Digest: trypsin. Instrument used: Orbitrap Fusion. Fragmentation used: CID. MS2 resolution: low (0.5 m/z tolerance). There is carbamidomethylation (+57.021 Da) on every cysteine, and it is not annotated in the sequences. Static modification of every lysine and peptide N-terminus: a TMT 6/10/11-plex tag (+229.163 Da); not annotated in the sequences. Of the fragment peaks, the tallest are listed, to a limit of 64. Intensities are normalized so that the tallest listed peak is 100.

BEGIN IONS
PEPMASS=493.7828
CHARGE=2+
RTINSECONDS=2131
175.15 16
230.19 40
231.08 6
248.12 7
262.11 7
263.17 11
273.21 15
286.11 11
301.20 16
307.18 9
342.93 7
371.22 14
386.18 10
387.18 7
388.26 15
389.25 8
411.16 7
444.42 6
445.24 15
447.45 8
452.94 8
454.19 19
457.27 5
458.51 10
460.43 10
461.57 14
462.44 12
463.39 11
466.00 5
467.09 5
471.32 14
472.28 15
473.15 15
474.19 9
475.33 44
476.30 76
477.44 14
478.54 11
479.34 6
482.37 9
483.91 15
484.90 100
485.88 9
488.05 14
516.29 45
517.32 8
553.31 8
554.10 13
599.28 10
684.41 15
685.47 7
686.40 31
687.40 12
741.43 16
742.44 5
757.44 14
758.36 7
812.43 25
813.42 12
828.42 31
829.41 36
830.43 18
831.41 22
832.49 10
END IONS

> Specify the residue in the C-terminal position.
Arginine, R.

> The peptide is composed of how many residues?
Number of residues: 9.

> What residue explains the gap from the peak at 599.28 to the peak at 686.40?
Gap: 87.12 | Match: serine (S) | Residue mass: 87.03

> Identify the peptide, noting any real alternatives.
ASGAPAGAR
Confidence in the match: firm

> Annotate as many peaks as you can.
175.15 -> y1; 273.21 -> a1; 301.20 -> b1; 388.26 -> b2; 445.24 -> b3; 471.32 -> y5; 484.90 -> prec-H2O++; 516.29 -> b4; 517.32 -> b4 isotope; 599.28 -> y7; 684.41 -> b6; 685.47 -> b6 isotope; 686.40 -> y8; 687.40 -> y8 isotope; 741.43 -> b7; 742.44 -> b7 isotope; 812.43 -> b8; 813.42 -> b8 isotope

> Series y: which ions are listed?
y1, y5, y7 and y8.

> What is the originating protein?
Nucleolar protein 14 (NOP14, P78316), residues 13 to 21.

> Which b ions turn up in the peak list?
b1, b2, b3, b4, b6, b7 and b8.